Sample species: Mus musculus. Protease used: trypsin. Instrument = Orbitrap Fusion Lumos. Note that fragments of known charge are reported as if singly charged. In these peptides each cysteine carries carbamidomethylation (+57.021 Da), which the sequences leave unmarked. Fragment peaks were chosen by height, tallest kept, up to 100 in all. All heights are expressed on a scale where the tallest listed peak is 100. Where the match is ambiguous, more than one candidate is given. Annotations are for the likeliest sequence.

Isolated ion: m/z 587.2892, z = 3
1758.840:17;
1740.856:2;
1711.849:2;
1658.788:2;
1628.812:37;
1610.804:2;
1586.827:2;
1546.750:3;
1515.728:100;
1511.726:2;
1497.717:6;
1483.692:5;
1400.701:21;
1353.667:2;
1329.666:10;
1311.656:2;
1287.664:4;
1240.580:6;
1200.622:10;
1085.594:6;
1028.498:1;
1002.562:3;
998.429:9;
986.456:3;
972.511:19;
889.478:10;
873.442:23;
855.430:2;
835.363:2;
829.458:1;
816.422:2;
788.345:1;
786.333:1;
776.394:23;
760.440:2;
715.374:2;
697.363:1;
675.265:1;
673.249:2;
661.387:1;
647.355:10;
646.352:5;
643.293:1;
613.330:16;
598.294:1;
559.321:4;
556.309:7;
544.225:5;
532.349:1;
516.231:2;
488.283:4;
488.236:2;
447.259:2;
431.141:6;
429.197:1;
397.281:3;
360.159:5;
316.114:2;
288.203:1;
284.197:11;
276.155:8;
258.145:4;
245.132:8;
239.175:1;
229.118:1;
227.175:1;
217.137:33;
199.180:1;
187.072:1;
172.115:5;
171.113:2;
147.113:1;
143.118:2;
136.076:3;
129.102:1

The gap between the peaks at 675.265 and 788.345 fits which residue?
Observed difference: 113.080. Matching residue: leucine or isoleucine (L/I). Residue mass: 113.084.

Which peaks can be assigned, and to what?
147.113: y1
276.155: y2
488.236: y4
715.374: y6
816.422: y7
873.442: y8
972.511: y9
1085.594: y10
1200.622: y11
1329.666: y12
1400.701: y13
1515.728: y14
1628.812: y15
245.132: b2
360.159: b3
675.265: b6
788.345: b7
129.102: y1-H2O
258.145: y2-H2O
697.363: y6-H2O
855.430: y8-H2O
1311.656: y12-H2O
1497.717: y14-H2O
1610.804: y15-H2O
217.137: a2
187.072: int DA
229.118: int LD
316.114: int DAE
429.197: int LDAE
431.141: int DAED

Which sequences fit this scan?
MLDAEDIVGTARPDEK
Match confidence: near certain

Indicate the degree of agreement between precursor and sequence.
Taking 587.2892 as the calculated m/z, the error equals 0.0 ppm.